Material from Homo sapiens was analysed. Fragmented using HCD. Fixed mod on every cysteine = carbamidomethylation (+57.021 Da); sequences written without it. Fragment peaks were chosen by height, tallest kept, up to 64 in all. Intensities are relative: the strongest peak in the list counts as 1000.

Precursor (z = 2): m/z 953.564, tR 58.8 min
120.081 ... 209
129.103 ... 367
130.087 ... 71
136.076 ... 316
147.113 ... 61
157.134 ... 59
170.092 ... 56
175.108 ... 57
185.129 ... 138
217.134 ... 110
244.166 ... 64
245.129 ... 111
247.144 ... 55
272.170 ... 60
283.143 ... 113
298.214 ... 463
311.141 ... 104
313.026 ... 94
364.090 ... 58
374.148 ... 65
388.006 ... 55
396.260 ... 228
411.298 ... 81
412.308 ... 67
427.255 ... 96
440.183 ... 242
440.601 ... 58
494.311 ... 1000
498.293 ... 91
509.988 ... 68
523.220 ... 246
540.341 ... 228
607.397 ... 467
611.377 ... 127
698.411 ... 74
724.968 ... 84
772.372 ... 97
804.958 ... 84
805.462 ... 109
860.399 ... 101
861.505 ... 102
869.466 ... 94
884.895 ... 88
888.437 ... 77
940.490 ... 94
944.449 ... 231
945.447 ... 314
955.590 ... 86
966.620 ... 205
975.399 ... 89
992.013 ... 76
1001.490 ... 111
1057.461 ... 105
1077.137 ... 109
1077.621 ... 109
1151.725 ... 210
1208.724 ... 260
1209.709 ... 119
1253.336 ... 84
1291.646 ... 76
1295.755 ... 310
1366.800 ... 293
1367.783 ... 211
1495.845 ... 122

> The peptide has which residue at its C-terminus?
K, that is, lysine.

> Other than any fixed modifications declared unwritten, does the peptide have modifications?
No, nothing to report.

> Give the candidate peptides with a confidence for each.
#1 AIIIEASGGGAFLVLPLHK	very strong

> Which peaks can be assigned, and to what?
120.081 [F immonium], 129.103 [y1-H2O], 130.087 [y1-NH3], 147.113 [y1], 157.134 [a2], 185.129 [b2], 298.214 [b3], 411.298 [b4], 427.255 [internal IIEA], 494.311 [y4], 540.341 [b5], 607.397 [y5], 611.377 [b6], 698.411 [b7], 804.958 [y16 2+], 805.462 [y16 2+ 13C], 861.505 [y17 2+], 869.466 [b10], 966.620 [y8], 1208.724 [y12], 1295.755 [y13], 1366.800 [y14], 1495.845 [y15]

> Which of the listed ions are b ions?
b2, b3, b4, b5, b6, b7 and b10.